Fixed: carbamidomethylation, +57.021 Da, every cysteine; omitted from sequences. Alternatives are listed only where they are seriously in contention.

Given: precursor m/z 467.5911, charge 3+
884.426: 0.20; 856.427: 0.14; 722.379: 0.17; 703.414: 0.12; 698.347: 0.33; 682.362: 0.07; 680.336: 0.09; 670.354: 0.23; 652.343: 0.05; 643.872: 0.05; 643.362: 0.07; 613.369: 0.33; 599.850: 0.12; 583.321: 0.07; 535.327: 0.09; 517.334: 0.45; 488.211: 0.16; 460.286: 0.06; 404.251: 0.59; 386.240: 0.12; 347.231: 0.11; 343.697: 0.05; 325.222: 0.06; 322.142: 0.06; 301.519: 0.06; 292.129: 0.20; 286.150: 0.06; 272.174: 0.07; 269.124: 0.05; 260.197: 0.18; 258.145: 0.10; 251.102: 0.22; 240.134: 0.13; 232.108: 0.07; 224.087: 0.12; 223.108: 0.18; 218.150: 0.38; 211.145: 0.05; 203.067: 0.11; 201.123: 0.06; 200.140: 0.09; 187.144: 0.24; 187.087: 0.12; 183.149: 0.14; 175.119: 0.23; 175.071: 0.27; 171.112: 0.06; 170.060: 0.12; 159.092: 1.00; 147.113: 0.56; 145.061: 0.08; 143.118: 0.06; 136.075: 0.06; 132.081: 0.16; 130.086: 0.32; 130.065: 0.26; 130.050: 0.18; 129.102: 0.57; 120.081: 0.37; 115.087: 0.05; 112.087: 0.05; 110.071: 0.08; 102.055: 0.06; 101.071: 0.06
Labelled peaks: y1 +K (147.113), y2 +L (260.197), y3 +S (347.231), y4 +G (404.251), y5 +L (517.334), y6 +W (703.414), y9^2 +RPL (535.327), y10^2 +E (599.850), y11^2 +S (643.362), b2 +DS (203.067), b4 +ER (488.211), b6 +PL (698.347), b7 +W (884.426), y1-18 (129.102), y1-17 (130.086), y4-18 (386.240), y6-17^2 (343.697), b6-18 (680.336), a2 (175.071), a6 (670.354), a7 (856.427), internal LG-28 (143.118), internal GS (145.061), internal LG (171.112), internal PL-28 (183.149), internal SL (201.123), internal PL (211.145), internal LGS-18 (240.134), internal LGS (258.145), internal ER (286.150), immonium E (102.055), immonium R-17 (112.087), immonium W (159.092)
Peptide: DSERPLWLGSLK (99%)
PTMs: none
Chemical formula: C63H101N17O19
Calculated monoisotopic mass: 1399.7460 Da
Explained intensity: 61%
Cleavages seen: 10 of 11
Measured neutral mass: 1399.751 Da

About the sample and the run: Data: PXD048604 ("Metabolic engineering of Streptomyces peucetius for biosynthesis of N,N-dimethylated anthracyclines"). Sample from Streptomyces peucetius subsp. caesius. Protease used: trypsin. MS/MS on Q Exactive HF, fragmentation by HCD.